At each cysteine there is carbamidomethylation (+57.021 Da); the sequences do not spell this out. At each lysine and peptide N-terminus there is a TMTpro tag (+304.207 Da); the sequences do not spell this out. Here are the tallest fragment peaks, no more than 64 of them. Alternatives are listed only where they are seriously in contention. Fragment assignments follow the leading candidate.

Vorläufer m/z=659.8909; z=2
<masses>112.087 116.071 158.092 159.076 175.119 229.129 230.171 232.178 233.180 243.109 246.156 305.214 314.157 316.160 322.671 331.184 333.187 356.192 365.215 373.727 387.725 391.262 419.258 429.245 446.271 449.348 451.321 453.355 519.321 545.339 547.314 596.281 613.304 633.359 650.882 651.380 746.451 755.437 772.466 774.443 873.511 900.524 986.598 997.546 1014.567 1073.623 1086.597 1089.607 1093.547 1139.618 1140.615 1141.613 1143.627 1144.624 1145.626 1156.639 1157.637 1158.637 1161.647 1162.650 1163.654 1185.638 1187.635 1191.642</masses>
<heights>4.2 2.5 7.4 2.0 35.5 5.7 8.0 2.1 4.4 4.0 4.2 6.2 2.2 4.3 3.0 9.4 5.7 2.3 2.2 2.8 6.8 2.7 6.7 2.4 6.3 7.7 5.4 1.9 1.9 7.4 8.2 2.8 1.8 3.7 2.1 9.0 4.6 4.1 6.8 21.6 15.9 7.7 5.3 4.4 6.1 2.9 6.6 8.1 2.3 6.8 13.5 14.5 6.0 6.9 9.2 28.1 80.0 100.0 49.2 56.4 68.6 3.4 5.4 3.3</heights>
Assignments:
imm. R-NH3 112.087
y1-NH3 158.092
y1 175.119
y2-NH3 229.129
y2 246.156
tag ion 305.214
y3-NH3 316.160
y3 333.187
int. QNI 356.192
a1 391.262
b1 419.258
y4-NH3 429.245
y4 446.271
a2 519.321
y5 545.339
b2 547.314
a3 633.359
precursor-H2O^2 650.882
precursor-NH3^2 651.380
a4 746.451
y7-NH3 755.437
y7 772.466
b4 774.443
b5 873.511
y8 900.524
b6 986.598
b7 1073.623
Interpretation: NQNIVLSAR, 0.99
Theoretical neutral mass: 1317.7689 Da | Precursor mass error: -1.3 ppm | Bonds covered: 7 of 8 | Protein match: NBAS subunit of NRZ tethering complex (NBAS, A2RRP1) | Species: Homo sapiens | Measured neutral mass: 1317.767 Da | Order taken from the database: N3-I4

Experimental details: The sample originates from Homo sapiens. The sample: material: cells. For digestion, trypsin was used. The peptide ions were fragmented by HCD.